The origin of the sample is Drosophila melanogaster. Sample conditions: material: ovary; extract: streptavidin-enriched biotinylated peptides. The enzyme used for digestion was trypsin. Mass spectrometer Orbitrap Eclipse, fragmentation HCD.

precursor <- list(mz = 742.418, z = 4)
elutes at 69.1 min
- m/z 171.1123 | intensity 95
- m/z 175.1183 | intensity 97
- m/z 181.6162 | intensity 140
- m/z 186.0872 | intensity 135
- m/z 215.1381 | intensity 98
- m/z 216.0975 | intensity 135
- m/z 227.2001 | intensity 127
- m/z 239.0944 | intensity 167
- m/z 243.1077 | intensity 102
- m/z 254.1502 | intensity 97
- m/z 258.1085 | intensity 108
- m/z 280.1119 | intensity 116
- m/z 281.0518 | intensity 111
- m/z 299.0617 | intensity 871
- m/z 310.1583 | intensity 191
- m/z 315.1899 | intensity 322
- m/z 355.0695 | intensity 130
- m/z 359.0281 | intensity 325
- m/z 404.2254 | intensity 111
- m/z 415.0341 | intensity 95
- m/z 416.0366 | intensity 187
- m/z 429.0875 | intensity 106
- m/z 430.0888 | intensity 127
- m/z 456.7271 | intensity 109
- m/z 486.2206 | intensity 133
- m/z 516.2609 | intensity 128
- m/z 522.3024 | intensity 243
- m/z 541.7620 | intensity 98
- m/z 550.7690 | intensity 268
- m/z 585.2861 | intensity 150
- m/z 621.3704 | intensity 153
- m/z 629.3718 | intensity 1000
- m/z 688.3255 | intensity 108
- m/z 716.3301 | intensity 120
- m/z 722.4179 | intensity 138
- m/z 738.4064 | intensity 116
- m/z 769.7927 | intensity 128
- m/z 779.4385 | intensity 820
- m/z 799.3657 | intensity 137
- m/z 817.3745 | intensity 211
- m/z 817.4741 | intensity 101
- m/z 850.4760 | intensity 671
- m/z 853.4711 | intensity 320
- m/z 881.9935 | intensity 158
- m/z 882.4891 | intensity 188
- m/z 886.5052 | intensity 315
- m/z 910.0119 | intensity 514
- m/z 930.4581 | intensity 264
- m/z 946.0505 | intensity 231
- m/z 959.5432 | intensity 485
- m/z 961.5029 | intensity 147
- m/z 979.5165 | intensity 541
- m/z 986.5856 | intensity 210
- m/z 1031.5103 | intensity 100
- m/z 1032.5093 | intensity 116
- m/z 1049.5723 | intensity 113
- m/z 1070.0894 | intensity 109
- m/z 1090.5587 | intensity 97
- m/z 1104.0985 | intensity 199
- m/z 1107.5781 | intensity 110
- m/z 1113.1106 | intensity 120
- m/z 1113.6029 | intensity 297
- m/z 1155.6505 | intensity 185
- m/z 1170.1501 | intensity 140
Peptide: TVGERGFLGLYRGLSVLVYGSIPKSAAR - 90%
Molecular formula: C135H220N38O37 | Monoisotopic mass: 2965.6502 Da | Cleavages seen: 8 of 27 | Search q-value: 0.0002 | Measured neutral mass: 2965.643 Da | Order not fixed by the main ion series: T1-V16, G20-S21, P23-K24, S25-A27
Assigned peaks: 175.1183 -> y1, 315.1899 -> y6 2+, 404.2254 -> y4, 629.3718 -> y6, 853.4711 -> b16 2+, 886.5052 -> y9, 910.0119 -> b17 2+, 959.5432 -> b18 2+, 1049.5723 -> y10, 1104.0985 -> b21-H2O 2+, 1113.1106 -> b21 2+, 1113.6029 -> b21 2+ isotope